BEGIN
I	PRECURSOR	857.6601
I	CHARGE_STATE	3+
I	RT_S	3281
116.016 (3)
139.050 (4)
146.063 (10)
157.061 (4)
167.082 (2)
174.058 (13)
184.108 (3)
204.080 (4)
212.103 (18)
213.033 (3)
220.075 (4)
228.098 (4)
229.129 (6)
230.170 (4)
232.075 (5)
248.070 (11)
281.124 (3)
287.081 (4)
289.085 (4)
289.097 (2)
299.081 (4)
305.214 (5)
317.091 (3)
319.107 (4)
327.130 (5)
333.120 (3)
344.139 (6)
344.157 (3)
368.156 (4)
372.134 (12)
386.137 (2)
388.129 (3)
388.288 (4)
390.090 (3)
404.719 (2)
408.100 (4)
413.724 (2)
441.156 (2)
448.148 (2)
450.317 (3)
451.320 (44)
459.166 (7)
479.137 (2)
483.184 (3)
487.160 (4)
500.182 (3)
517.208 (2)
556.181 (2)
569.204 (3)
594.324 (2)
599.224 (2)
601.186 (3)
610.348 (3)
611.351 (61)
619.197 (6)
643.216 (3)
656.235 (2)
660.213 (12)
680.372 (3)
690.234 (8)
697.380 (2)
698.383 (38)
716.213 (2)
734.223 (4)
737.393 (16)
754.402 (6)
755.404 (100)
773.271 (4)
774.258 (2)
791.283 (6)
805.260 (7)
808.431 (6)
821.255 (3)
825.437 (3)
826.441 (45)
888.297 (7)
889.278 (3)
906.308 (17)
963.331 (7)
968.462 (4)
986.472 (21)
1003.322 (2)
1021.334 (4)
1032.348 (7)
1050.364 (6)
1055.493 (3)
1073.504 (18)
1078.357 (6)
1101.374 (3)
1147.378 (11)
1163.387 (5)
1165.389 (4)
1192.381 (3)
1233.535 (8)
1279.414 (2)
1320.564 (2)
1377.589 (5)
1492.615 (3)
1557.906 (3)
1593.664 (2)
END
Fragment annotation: y(1) (451.320); y(2) (611.351); y(3) (698.383); y(4) (755.404); y(5) (826.441); y(5)++ (413.724); y(6) (986.472); y(7) (1073.504); y(8) (1233.535); y(9) (1320.564); y(10) (1377.589); y(11) (1492.615); y(12) (1593.664); b(1) (174.058); b(2) (289.085); b(3) (386.137); b(4) (500.182); b(5) (660.213); y(2)-NH3 (594.324); y(3)-H2O (680.372); y(4)-H2O (737.393); y(5)-H2O (808.431); y(5)-H2O++ (404.719); y(6)-H2O (968.462); y(7)-H2O (1055.493); a(1) (146.063); int(PN-CO) (184.108); int(C(cam)A-CO) (204.080); int(PN) (212.103); int(C(cam)S-CO) (220.075); int(C(cam)A) (232.075); int(C(cam)S) (248.070); int(C(cam)AG) (289.097); int(SC(cam)A) (319.107); int(DPN) (327.130); int(C(cam)AT) (333.120); int(PNC(cam)) (372.134); int(C(cam)SC(cam)-H2O) (390.090); int(C(cam)SC(cam)) (408.100); int(C(cam)ATD) (448.148); int(PNC(cam)S) (459.166); int(C(cam)SC(cam)A) (479.137); int(DPNC(cam)) (487.160); int(PNC(cam)SC(cam)) (619.197); int(PNC(cam)SC(cam)A) (690.234); whole tag (305.214)
Top hit: (ac)-MDPNC(cam)SC(cam)ATDGSC(cam)SC(cam)AGSC(cam)K(tmtpro) - 0.99
Modified residues: acetylation on the N-terminus, carbamidomethylation on C5, carbamidomethylation on C7, carbamidomethylation on C13, carbamidomethylation on C15, carbamidomethylation on C19 and a TMTpro tag on K20
Elemental formula: C89[13C]7H156N28[15N]2O40S6
Calculated monoisotopic mass: 2569.9595 Da
Backbone bonds with an ion: 17 of 19
Neutral mass: 2569.958 Da
Order taken from the database: S6-A8

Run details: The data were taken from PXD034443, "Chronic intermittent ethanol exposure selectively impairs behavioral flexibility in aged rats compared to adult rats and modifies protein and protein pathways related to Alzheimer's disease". The biological material was derived from Rattus norvegicus. Sample conditions: material: hippocampus; time: young adult (8 weeks old at start); tmt mix: ethanol gavage and water gavage rats; fraction: 6. Digestion protease: trypsin. Instrument = Q Exactive HF.